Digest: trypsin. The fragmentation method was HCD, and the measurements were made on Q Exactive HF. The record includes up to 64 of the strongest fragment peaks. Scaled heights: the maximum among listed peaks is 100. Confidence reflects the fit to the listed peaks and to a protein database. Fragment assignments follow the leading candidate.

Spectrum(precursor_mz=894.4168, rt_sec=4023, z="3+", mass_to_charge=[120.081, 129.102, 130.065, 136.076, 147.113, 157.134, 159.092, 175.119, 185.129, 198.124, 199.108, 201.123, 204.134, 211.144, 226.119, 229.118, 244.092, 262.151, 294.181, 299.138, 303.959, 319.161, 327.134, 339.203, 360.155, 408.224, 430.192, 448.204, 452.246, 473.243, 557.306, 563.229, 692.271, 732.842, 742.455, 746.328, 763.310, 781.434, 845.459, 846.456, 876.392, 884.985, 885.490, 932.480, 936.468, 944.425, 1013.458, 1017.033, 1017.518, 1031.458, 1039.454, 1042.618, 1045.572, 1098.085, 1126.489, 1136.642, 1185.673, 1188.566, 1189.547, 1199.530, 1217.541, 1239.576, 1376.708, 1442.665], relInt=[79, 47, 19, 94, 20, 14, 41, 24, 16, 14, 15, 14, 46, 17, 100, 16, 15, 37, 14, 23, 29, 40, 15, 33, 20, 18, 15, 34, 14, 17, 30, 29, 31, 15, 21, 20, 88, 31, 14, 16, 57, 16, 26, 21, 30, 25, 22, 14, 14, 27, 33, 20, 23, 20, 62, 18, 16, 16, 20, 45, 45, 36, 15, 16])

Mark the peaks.
ion	m/z
y1	147.113
y2	204.134
y3	319.161
y4	448.204
y5	563.229
y6	692.271
y7	763.310
y8	876.392
y9	1039.454
y10	1126.489
y11	1239.576
y13²⁺	732.842
b2	327.134
b7	944.425
b8	1031.458
b9	1217.541
b11	1442.665
y1-H2O	129.102
y4-H2O	430.192
b8-H2O	1013.458
b9-H2O	1199.530
a2	299.138
a9	1189.547
internal IA-CO	157.134
internal IA	185.129
internal PQ-CO	198.124
internal LS	201.123
internal PQ	226.119
internal PQL	339.203
immonium F	120.081
immonium Y	136.076
immonium W	159.092

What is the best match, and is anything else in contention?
{"YYFYHGLSWPQLSYIAEDEN[Deamidated]GK": "99%"}

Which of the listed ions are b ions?
b2, b7, b8, b9 and b11.

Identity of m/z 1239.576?
The peak at m/z 1239.576 belongs to y11, i.e. the last 11 residues (LSYIAEDENGK), charge 1+.

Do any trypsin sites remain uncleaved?
None.